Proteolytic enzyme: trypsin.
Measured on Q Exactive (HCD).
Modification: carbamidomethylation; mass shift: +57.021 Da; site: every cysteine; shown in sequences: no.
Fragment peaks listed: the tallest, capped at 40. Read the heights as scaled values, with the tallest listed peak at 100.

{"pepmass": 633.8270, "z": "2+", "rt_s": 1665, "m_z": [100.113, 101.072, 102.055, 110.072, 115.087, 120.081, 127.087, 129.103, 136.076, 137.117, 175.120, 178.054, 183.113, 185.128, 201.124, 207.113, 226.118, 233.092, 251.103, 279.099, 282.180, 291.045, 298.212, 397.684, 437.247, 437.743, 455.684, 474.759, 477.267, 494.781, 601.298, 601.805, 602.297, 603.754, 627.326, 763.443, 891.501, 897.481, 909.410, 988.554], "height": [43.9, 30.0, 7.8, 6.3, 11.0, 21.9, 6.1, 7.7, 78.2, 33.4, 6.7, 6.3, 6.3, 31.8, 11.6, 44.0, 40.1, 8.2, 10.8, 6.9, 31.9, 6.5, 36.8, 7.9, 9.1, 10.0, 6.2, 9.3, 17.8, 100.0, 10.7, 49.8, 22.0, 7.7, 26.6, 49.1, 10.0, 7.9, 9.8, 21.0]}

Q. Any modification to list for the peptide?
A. Yes, the following: a heavy SILAC label on K5 and a heavy SILAC label on R10.

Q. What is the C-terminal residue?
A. That is arginine (R).

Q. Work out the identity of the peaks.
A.
185.128 → y1 +R[Label:13C(6)15N(4)]
298.212 → y2 +L
627.326 → y5 +EAE
763.443 → y6 +K[Label:13C(6)15N(2)]
891.501 → y7 +Q
988.554 → y8 +P
494.781 → y8 2+
279.099 → b2 +YD
437.247 → y7-H2O 2+
437.743 → y7-NH3 2+
251.103 → a2
226.118 → int PQ
101.072 → imm Q
102.055 → imm E
136.076 → imm Y

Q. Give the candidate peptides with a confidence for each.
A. YDPQK[Label:13C(6)15N(2)]EAELR[Label:13C(6)15N(4)]
Assignment confidence: 99%

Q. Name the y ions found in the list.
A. y1, y2, y5, y6, y7 and y8.

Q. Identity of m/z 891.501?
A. m/z 891.501 is y7: the last 7 residues (QKEAELR), charge 1+.